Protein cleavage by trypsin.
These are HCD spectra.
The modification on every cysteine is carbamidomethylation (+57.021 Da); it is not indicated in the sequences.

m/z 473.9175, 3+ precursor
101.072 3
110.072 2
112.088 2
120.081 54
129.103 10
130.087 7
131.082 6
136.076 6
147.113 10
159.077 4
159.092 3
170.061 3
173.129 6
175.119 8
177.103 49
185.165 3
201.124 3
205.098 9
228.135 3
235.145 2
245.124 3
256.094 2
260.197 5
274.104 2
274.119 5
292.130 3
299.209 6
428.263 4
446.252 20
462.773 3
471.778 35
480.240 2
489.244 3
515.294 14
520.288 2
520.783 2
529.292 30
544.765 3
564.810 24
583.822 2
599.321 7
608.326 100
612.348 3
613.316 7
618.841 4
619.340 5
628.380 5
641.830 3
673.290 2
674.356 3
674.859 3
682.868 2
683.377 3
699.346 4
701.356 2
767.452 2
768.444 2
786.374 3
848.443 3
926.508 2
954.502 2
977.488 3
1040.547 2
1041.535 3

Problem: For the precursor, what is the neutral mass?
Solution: Neutral mass = 3 × (m/z − 1.00728) = 1418.731 Da.

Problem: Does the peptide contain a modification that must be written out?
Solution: Yes, as follows: deamidation on N5.

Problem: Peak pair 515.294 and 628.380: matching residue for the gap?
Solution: Gap of 113.086 observed, consistent with residue mass 113.084 for leucine or isoleucine (L/I).

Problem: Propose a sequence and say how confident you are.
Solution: {"GFSAN(deam)SARLPGVSR": "99%"}

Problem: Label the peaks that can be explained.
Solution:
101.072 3 ?
110.072 2 ?
112.088 2 imm. R-NH3
120.081 54 imm. F
129.103 10 ?
130.087 7 ?
131.082 6 int(SA-CO)
136.076 6 ?
147.113 10 ?
159.077 4 int(SA)
159.092 3 ?
170.061 3 ?
173.129 6 ?
175.119 8 y_1
177.103 49 a_2
185.165 3 ?
201.124 3 ?
205.098 9 b_2
228.135 3 ?
235.145 2 ?
245.124 3 y_2-NH3
256.094 2 int(SAN(deam)-H2O)
260.197 5 ?
274.104 2 int(SAN(deam))
274.119 5 b_3-H2O
292.130 3 b_3
299.209 6 ?
428.263 4 y_8²⁺
446.252 20 ?
462.773 3 y_9-H2O²⁺
471.778 35 y_9²⁺
480.240 2 ?
489.244 3 ?
515.294 14 y_5
520.288 2 y_10-H2O²⁺
520.783 2 y_10-NH3²⁺
529.292 30 y_10²⁺
544.765 3 ?
564.810 24 y_11²⁺
583.822 2 ?
599.321 7 y_12-H2O²⁺
608.326 100 y_12²⁺
612.348 3 ?
613.316 7 ?
618.841 4 ?
619.340 5 ?
628.380 5 y_6
641.830 3 ?
673.290 2 ?
674.356 3 ?
674.859 3 ?
682.868 2 ?
683.377 3 ?
699.346 4 ?
701.356 2 ?
767.452 2 y_7-NH3
768.444 2 ?
786.374 3 ?
848.443 3 ?
926.508 2 ?
954.502 2 ?
977.488 3 ?
1040.547 2 y_10-NH3
1041.535 3 ?

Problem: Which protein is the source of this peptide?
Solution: Keratin, type II cytoskeletal 6A (KRT6A, P02538), residues 17 to 30 (other genes whose proteins hold it: 2).